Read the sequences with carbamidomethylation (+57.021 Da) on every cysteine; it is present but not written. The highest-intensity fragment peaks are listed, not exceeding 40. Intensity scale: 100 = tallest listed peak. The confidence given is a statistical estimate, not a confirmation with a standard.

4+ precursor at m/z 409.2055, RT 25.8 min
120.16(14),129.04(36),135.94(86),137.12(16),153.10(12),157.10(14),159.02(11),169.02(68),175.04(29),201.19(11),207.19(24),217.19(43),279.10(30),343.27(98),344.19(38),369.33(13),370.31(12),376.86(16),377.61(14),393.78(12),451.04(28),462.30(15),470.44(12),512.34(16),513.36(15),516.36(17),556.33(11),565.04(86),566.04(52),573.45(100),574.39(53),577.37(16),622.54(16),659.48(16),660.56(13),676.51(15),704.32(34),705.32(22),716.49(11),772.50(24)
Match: VGAYDPMKAKDDPAR
Reliability: 0.99
Could also be: none close
Calculated monoisotopic mass: 1632.7930 Da
Precursor error: -0.1 ppm
Explained intensity: 49%
Backbone bonds with an ion: 10 of 14
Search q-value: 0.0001
Protein match: Small ribosomal subunit protein bS16 (rpsP, A9W0G1)
Position in protein: 37-51
Protein's organism: Methylorubrum extorquens
Observed mass: 1632.793 Da
Order taken from the database: V1-G2, A9-K10, P13-A14
What each peak is: y1 175.04, y3 343.27, y5 573.45, y7 772.50, y8^2 451.04, y9^2 516.36, y10^2 565.04, y11^2 622.54, y12^2 704.32, b2 157.10, a2 129.04, imm(Y) 135.94

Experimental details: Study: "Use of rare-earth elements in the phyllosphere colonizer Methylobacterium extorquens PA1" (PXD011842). Sample origin: Methylorubrum extorquens PA1. The peptides come from proteins digested with trypsin. These are HCD spectra acquired on Orbitrap Fusion. Low-resolution MS/MS; allow 0.5 m/z on fragment masses.